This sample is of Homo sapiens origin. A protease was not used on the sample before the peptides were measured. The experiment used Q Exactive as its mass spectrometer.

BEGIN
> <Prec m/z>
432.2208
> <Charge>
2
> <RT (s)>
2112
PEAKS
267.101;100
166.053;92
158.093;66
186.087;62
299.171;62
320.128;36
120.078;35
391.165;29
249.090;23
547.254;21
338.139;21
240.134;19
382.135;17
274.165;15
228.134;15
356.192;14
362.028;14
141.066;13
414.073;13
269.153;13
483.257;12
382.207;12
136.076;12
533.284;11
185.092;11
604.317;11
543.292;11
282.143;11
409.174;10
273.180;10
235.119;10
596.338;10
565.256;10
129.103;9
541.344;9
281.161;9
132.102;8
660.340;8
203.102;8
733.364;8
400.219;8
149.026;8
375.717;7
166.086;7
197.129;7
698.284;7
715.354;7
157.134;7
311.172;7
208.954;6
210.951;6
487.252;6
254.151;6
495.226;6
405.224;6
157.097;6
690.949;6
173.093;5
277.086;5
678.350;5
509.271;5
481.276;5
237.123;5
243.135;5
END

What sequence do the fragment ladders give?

The precursor's neutral mass is 862.427 Da, given m/z 432.2208 and charge 2+.

y ladder from the C-terminus, baseline water + proton = 19.018:
y1 166.053: +147.035 = M(+15.99)
y2 267.101: +101.048 = T
y3 338.139: +71.038 = A
y4 409.174: +71.035 = A
y 678.350: +269.176 = tentatively L/I + R, order unknown
Step from the final y ion to the whole peptide (MH+): 185.08 = tentatively A + N, or G + Q, order unknown

b series, N-terminal end first, starting from the mass of a proton (1.007):
b2 186.087: +185.080 = tentatively A + N, or G + Q, order unknown
b3 299.171: +113.084 = L/I
b4 356.192: +57.021 = G

The complement of y 409.174 lies 99.08 from b 356.192: V

Sequence with mass gaps: <185.080>LGVAATM(ox). L stands for leucine or isoleucine, which have the same mass.

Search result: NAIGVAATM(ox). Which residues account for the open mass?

Gap 185.080 -> NA (185.080)
Whole peptide: calculated 862.422 Da, measured 862.427.

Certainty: very high, 99%
Identified fragments:
267.101  y2
166.053  y1
158.093  a2
186.087  b2
299.171  b3
320.128  y3-H2O
391.165  y4-H2O
249.090  y2-H2O
547.254  y6-H2O
338.139  y3
228.134  int GVA
356.192  b4
282.143  b3-NH3
409.174  y4
129.103  int GV-CO
281.161  b3-H2O
660.340  y7-H2O
203.102  y2-CH4SO
400.219  precursor-CH4SO(2+)
157.097  int GV
173.093  int AT
678.350  y7
509.271  b6-NH3